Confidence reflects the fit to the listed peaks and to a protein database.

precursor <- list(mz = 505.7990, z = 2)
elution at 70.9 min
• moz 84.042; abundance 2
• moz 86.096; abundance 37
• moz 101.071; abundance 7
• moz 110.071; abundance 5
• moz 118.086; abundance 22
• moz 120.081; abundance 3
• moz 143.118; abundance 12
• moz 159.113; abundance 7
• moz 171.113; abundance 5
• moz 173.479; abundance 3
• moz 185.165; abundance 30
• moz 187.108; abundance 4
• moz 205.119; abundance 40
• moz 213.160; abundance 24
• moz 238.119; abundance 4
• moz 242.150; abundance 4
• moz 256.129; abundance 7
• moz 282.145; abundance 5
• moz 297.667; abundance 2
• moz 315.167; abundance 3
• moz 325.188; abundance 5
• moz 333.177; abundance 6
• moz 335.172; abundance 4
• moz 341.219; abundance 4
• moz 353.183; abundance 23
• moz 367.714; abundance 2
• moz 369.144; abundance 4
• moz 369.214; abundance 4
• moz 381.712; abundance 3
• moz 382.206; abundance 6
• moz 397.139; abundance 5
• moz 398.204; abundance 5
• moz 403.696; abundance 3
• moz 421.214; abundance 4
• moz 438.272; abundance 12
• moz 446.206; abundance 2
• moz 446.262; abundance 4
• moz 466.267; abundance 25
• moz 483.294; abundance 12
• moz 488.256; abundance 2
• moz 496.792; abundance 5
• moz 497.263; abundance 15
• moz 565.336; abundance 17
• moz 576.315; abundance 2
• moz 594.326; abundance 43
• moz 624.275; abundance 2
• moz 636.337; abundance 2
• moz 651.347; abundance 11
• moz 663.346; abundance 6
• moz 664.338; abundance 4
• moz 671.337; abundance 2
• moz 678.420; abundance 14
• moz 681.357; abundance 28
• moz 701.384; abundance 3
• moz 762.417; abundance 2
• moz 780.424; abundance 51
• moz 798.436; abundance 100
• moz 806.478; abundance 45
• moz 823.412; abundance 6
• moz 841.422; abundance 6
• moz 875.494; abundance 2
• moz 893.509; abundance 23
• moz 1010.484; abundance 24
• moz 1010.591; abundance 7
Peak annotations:
m/z 118.09: y(1)+ +V
m/z 205.12: y(2)+ +S
m/z 333.18: y(3)+ +Q
m/z 446.26: y(4)+ +L
m/z 701.38: y(7)+ +PSA
m/z 798.44: y(8)+ +P
m/z 213.16: b(2)+ +VL
m/z 565.34: b(6)+
m/z 678.42: b(7)+ +L
m/z 806.48: b(8)+ +Q
m/z 893.51: b(9)+ +S
m/z 187.11: y(2)-H2O+
m/z 315.17: y(3)-H2O+
m/z 780.42: y(8)-H2O+
m/z 875.49: b(9)-H2O+
m/z 185.17: a(2)+
m/z 496.79: parent-H2O++
m/z 1010.59: parent+
m/z 238.12: PSA-H2O internal
m/z 242.15: LQ internal
m/z 256.13: PSA internal
m/z 282.15: PPS internal
m/z 353.18: PPSA internal
m/z 369.21: PSAL internal
m/z 466.27: PPSAL internal
m/z 594.33: PPSALQ internal
m/z 86.10: immonium L/I
m/z 101.07: immonium Q
Peptide matches:
* VLPPSALQSV: confident, 99%
Formula: C46H79N11O14; Mass error: +2.6 ppm; Cleavages seen: 6 of 9; From protein: Aurora kinase B (AURKB, Q96GD4); Location: 334-343; Observed mass: 1009.583 Da; Stretches of unproven order: V1-L2, P4-A6

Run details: The sample material stems from Homo sapiens. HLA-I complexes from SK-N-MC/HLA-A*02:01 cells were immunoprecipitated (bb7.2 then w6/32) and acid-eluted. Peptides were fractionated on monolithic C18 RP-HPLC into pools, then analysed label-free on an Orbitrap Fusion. Undigested sample; no protease applied. Data were collected on Orbitrap Fusion.